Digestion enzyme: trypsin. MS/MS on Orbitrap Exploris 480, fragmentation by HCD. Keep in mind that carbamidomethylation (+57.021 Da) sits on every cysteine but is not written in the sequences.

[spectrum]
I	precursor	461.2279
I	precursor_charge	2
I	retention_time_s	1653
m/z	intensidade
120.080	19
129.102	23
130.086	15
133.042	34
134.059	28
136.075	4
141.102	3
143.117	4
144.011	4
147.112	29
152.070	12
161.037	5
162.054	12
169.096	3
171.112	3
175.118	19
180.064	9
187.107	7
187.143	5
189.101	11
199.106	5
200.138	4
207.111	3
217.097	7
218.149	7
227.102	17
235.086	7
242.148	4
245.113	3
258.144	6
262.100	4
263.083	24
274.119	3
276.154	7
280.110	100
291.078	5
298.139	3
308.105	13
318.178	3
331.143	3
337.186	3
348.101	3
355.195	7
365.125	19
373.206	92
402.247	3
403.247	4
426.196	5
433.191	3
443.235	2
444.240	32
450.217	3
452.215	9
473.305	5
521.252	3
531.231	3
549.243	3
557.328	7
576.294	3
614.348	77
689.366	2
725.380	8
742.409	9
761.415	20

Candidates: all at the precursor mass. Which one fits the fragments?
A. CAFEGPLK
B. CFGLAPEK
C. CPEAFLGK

Candidate B: CFGLAPEK.

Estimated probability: 0.99
Labelled peaks: 120.080 imm. F, 129.102 y(1)-H2O, 130.086 y(1)-NH3, 133.042 a(1), 141.102 int AP-CO, 143.117 int GL-CO, 147.112 y(1), 169.096 int AP, 171.112 int GL, 199.106 int PE-CO, 227.102 int PE, 242.148 int GLA, 258.144 y(2)-H2O, 276.154 y(2), 280.110 a(2), 298.139 int APE, 308.105 b(2), 318.178 int FGL, 355.195 y(3)-H2O, 365.125 b(3), 373.206 y(3), 444.240 y(4), 521.252 a(5), 531.231 b(5)-H2O, 549.243 b(5), 557.328 y(5), 614.348 y(6), 761.415 y(7)